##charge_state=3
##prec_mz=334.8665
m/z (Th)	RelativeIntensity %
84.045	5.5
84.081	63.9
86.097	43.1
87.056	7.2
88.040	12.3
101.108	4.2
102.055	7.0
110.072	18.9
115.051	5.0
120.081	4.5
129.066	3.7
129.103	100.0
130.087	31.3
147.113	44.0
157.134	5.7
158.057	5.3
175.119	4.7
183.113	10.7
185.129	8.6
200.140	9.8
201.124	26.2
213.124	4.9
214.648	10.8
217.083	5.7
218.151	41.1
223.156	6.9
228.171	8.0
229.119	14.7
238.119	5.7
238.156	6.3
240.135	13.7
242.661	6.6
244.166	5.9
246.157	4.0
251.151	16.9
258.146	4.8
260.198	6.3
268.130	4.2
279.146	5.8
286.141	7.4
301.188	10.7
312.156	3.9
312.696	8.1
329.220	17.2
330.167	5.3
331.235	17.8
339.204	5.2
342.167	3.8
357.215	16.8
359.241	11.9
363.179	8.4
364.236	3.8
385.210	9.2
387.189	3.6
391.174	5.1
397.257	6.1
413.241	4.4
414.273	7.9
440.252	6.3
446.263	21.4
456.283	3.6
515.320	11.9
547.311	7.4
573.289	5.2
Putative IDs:
  SIKN[+0.9840]N[+0.9840]IIAK (98%)
Calculated mass: 1001.5757 Da
Bond coverage: 5 of 8
Precursor neutral mass: 1001.578 Da
Order not shown by the fragments: S1-I2, N4-I6
Peak identities:
84.081: immonium K-NH3
86.097: immonium L/I
101.108: immonium K
129.103: y1-H2O
130.087: y1-NH3
147.113: y1
183.113: b2-H2O
200.140: y2-H2O
201.124: b2
218.151: y2
329.220: b3
331.235: y3
357.215: internal IKN[+0.9840]
413.241: internal N[+0.9840]IIA

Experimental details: Biological source: Borreliella burgdorferi. Sample conditions: run type: fraction series; strain: B31-5A4; extract: total proteome, high pH reversed-phase fractionation; fraction: fraction 12.